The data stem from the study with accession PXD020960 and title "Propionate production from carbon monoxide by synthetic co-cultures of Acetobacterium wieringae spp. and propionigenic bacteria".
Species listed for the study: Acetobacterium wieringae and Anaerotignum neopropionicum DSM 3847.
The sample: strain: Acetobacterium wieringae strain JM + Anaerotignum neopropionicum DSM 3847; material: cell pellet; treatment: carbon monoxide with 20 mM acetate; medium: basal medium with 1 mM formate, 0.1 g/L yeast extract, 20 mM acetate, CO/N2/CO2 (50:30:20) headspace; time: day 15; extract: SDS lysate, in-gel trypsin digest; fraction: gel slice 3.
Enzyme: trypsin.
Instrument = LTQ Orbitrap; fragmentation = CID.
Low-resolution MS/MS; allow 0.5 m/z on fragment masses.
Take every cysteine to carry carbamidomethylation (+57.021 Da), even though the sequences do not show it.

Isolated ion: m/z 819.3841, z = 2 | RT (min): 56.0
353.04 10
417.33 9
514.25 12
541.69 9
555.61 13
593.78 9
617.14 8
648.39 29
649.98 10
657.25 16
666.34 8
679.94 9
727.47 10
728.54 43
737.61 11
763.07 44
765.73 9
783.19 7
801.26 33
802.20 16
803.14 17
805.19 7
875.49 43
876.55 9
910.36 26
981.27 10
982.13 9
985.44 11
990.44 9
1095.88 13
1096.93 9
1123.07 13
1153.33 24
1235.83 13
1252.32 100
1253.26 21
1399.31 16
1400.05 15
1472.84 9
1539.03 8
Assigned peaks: 648.39 is y5, 763.07 is y6, 910.36 is y7, 981.27 is y8, 657.25 is b6, 728.54 is b7, 875.49 is b8, 990.44 is b9, 1153.33 is b10, 1252.32 is b11, 514.25 is a5, 876.55 is b8 13C, 1253.26 is b11 13C
Best hit: NVSQLDAFDYVFGY
Estimated confidence: 99%
Other contenders: n/a
Formula: C77H104N16O24
Cleavages seen: 6 of 13
Organism: Anaerotignum neopropionicum
Precursor neutral mass: 1636.754 Da
Termini: one end was not made by the enzyme
Order not shown by the fragments: N1-D6, F12-Y14